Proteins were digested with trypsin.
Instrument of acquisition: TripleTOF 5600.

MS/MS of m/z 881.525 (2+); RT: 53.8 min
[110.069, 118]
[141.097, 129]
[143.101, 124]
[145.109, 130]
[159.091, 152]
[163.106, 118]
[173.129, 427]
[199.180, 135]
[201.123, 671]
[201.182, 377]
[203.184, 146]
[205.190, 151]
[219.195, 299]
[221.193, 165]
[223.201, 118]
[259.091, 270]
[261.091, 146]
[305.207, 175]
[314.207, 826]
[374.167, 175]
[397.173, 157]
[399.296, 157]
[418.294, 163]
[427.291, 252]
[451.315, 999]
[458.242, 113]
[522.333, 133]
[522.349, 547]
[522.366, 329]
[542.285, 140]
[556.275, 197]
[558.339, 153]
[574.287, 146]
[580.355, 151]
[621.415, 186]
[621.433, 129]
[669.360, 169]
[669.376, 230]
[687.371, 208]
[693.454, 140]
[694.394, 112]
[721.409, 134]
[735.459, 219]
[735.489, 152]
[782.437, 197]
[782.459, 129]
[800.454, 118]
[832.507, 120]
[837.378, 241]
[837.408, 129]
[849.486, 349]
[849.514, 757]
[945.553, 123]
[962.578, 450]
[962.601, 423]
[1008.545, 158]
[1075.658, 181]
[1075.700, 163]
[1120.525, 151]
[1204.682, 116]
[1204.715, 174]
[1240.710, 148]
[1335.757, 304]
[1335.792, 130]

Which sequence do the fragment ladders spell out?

The precursor, m/z 881.525 with charge state 2+, has neutral mass 1761.035 Da.

y ladder (C-terminus first), start = water + proton (19.018):
y1 451.315: +432.297 = K(+304.21)
y2 522.349: +71.034 = A
y3 621.415: +99.066 = V
y4 735.459: +114.044 = N
y5 849.514: +114.055 = N
y6 962.601: +113.087 = L/I
y8 1204.715: +242.114 = perhaps E + L/I, or N + Q (order unknown)
y9 1335.757: +131.042 = M
Final y -> MH+: 426.29 = residues not identified by this step

b series | from N-terminus | start H+ (1.007):
b2 201.123: +200.116 = perhaps L/I + S, or T + V (order unknown)
b3 314.207: +113.084 = L/I
b4 427.291: +113.084 = L/I
b5 558.339: +131.048 = M
b6 687.371: +129.032 = E
b7 800.454: +113.083 = L/I
b? 1240.710: +440.256 = residues not identified by this step
From the end of the b ladder to the whole peptide (MH+, less water): 503.32 = perhaps A + K(+304.21) (order unknown)

These steps get as far as <200.116>LLMELLNNVAK(+304.21), leaving the gaps open. I and L are not distinguished.

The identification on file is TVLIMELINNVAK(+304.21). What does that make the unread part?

200.116 Da is TV, whose residues add up to 200.116.
Its calculated mass is 1761.038 Da, and the precursor gives 1761.035.

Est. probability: 99%
Peak annotations: 451.315 y(1), 314.207 b(3), 849.514 y(5), 201.123 b(2), 522.349 y(2), 173.129 a(2), 962.601 y(6), 1335.757 y(9), 427.291 b(4), 735.459 y(4), 687.371 b(6), 621.415 y(3), 1075.658 y(7), 1204.715 y(8), 669.360 b(6)-18, 399.296 a(4), 558.339 b(5), 1240.710 b(11), 261.091 internal ME, 782.459 b(7)-18, 945.553 y(6)-17, 800.454 b(7)